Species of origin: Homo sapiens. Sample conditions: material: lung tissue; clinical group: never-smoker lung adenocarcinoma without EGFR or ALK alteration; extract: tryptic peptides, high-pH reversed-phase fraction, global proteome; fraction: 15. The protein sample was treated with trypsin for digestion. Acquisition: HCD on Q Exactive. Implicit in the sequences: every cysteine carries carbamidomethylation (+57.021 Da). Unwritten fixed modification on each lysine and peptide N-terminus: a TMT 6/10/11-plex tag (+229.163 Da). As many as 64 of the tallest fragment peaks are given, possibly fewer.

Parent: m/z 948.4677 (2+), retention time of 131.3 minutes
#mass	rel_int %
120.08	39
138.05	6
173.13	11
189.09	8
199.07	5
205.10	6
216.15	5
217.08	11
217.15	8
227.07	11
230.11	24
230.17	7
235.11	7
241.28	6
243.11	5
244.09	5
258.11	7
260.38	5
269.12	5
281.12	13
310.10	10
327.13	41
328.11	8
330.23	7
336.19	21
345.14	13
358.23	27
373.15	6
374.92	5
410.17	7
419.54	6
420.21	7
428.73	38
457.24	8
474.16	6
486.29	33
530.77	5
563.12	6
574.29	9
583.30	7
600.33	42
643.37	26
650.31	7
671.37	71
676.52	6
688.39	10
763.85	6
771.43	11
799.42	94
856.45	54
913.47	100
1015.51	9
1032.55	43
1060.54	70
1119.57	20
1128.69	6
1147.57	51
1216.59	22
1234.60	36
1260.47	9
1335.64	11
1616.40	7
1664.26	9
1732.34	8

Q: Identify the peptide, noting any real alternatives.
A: QQNAQGGFSSTQDTVV
Confidence: 0.99
Other contenders: none found

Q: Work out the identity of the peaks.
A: imm F 120.08, int. ST 189.09, int. DT-H2O 199.07, int. GF 205.10, int. DT 217.08, y_2 217.15, int. TQ 230.11, whole tag 230.17, int. FS 235.11, int. QN 243.11, int. QD 244.09, int. TQD-H2O 327.13, a_1 330.23, int. TQD 345.14, b_1 358.23, b_2 486.29, b_3-NH3 583.30, b_3 600.33, a_4 643.37, b_4 671.37, a_5 771.43, b_5 799.42, b_6 856.45, b_7 913.47, a_8 1032.55, b_8 1060.54, a_9 1119.57, b_9 1147.57, b_10-H2O 1216.59, b_10 1234.60, b_11 1335.64